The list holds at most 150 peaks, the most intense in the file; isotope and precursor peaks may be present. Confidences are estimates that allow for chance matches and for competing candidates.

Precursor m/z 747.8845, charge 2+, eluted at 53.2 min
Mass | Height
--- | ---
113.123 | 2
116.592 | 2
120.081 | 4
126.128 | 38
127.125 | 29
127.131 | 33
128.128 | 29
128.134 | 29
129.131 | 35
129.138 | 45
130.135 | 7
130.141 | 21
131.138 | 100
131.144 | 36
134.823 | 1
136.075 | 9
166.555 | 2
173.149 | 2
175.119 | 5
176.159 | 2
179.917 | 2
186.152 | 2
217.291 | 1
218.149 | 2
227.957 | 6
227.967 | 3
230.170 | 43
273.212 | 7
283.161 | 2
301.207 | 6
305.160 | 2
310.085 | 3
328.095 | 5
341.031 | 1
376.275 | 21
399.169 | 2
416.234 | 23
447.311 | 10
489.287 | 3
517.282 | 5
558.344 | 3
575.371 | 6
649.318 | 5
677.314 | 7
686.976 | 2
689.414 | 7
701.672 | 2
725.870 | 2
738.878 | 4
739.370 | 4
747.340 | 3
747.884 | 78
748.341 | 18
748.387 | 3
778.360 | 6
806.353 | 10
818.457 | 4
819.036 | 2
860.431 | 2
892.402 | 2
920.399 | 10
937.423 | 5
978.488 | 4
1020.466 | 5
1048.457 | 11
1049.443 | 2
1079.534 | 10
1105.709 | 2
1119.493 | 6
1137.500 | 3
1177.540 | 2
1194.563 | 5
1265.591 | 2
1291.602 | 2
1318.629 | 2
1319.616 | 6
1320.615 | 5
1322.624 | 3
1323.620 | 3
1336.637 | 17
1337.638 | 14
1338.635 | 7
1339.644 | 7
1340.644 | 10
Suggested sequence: (tmt)-ADTC(cam)ENQAK(tmt)
Reliability: confident, 99%
Also possible: none in contention
PTMs: a TMT 6/10/11-plex tag on the N-terminus, carbamidomethylation on C4 and a TMT 6/10/11-plex tag on K9; Intensity explained: 80%; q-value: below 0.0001; Protein: Tropomyosin-2 (Tm2, P09491); Observed mass: 1493.754 Da; Order taken from the database: none
Assigned peaks:
tag reporter: 126.128
tag reporter: 127.125
tag reporter: 127.131
tag reporter: 128.128
tag reporter: 128.134
tag reporter: 129.131
tag reporter: 129.138
tag reporter: 130.135
tag reporter: 130.141
tag reporter: 131.138
tag reporter: 131.144
tag ion: 230.170
a1: 273.212
b1: 301.207
y1: 376.275
b2: 416.234
y2: 447.311
a3: 489.287
b3: 517.282
y3-NH3: 558.344
y3: 575.371
a4: 649.318
b4: 677.314
y4: 689.414
parent-H2O++: 738.878
parent-NH3++: 739.370
parent++: 747.884
parent++ M+1: 748.387
a5: 778.360
b5: 806.353
y5: 818.457
a6: 892.402
b6: 920.399
y6: 978.488
a7: 1020.466
b7: 1048.457
y7: 1079.534
b8: 1119.493
y8-NH3: 1177.540
y8: 1194.563

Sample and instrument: Organism: Drosophila melanogaster. The sample: material: embryos; time: 18-24 h after egg laying; extract: anti-HA immunoprecipitation; mixed conditions: BRWD3-HA IP and Oregon-R control IP, 3 replicates each. Digestion was done with trypsin. Data were collected with HCD fragmentation on Orbitrap Fusion.